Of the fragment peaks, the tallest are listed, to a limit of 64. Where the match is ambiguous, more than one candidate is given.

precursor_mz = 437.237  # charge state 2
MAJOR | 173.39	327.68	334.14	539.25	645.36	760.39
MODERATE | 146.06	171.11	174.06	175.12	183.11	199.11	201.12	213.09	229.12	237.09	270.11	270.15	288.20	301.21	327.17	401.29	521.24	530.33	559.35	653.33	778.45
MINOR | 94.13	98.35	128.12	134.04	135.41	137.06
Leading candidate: LDDELIR, probability 0.99
Mods: none
Elemental formula: C37H64N10O14
Matched intensity: 37%
Backbone bonds with an ion: 6 of 6
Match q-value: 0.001
Taxon: Ferrimicrobium acidiphilum
Residues whose order the peaks leave open: none
Assignments: 175.12: y1, 288.20: y2, 401.29: y3, 530.33: y4, 645.36: y5, 760.39: y6, 229.12: b2, 201.12: a2

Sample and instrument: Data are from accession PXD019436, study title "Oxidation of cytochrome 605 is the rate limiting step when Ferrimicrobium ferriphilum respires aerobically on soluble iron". Taxonomy: Ferrimicrobium acidiphilum DSM 19497. The sample: run type: fraction series; strain: DSM 19497; material: cells; fraction: basic reverse phase fraction 03. Digested with trypsin. The instrument in this experiment was Orbitrap Fusion; ions were fragmented by HCD.